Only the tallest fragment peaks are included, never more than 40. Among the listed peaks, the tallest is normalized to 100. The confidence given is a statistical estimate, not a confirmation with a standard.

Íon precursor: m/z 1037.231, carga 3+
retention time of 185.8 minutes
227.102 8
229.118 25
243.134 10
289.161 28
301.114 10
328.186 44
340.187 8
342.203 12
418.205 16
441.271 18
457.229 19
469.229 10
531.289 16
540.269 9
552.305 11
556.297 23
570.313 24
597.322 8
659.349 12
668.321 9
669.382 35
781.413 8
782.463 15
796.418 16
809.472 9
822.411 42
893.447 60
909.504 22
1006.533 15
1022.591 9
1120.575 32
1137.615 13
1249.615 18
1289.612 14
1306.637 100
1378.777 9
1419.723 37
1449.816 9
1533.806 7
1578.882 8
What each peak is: 289.16 y2 +NR, 418.21 y3 +E, 531.29 y4 +L, 659.35 y5 +Q, 822.41 y6 +Y, 893.45 y7 +A, 1006.53 y8 +I, 1120.58 y9 +N, 1249.62 y10 +E, 1306.64 y11 +G, 1419.72 y12 +I, 229.12 b2 +ID, 328.19 b3 +V, 441.27 b4 +I, 570.31 b5 +E, 669.38 b6 +V, 782.46 b7 +I, 1378.78 b12, 1449.82 b13 +A, 1289.61 y11-NH3, 552.31 b5-H2O, 227.10 internal PE, 243.13 internal IE, 301.11 internal GEN, 340.19 internal PEI, 342.20 internal VIE, 457.23 internal DVIE, 469.23 internal PEIE, 540.27 internal PEIEA, 668.32 internal PEIEAQ
Sequence: IDVIEVIKPEIEAQLIGENIAYQLENR
Posterior probability: 0.99
Modifications: none
Chemical formula: C139H229N35O45
Theoretical neutral mass: 3108.6707 Da
Cleavages seen: 19 of 26
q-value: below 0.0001
Order not shown by the fragments: I1-D2, K8-E12, Q14-L15, N26-R27

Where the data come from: Organism of origin: Chlorobaculum tepidum TLS. The digesting enzyme was trypsin. MS/MS fragmentation: HCD.